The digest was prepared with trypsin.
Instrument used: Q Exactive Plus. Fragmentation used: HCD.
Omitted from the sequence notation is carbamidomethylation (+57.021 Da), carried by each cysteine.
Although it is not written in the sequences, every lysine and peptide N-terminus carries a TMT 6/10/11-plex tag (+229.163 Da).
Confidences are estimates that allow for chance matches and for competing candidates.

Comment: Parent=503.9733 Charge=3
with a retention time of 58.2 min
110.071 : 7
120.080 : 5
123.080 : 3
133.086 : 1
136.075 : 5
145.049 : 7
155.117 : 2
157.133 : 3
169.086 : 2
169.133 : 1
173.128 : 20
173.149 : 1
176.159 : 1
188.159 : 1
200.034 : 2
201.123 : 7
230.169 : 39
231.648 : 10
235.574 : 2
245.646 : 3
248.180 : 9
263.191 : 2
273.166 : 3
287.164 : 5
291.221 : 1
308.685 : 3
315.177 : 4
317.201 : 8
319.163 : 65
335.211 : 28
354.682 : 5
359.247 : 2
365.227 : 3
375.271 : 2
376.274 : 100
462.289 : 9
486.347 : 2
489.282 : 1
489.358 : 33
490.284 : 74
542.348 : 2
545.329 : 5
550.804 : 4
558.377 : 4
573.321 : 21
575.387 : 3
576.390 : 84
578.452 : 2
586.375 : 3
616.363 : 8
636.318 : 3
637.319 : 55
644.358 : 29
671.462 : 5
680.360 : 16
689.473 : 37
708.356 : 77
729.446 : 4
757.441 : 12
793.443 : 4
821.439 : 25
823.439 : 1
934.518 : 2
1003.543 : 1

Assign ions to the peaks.
  376.274 y(1) +K
  489.358 y(2) +I
  576.390 y(3) +S
  689.473 y(4) +L
  490.284 b(2) +PY
  637.319 b(3) +M(ox)
  708.356 b(4) +A
  821.439 b(5) +L
  934.518 b(6) +L
  359.247 y(1)-17
  558.377 y(3)-18
  671.462 y(4)-18
  573.321 b(3)-64
  644.358 b(4)-64
  757.441 b(5)-64
  1003.543 b(7)-18
  462.289 a(2)
  680.360 a(4)
  793.443 a(5)
  173.128 int(LS-28)
  201.123 int(LS)
  136.075 imm(Y)
  230.169 tag ion

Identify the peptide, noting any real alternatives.
PYM(ox)ALLSIK
Probability correct: 0.99

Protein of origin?
Granzyme B(G,H) (Gzmb, P04187), residues 33 to 41.

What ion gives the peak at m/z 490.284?
m/z 490.284: b(2), the first 2 residues (PY), charge 1+.

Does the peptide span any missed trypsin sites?
Zero missed sites.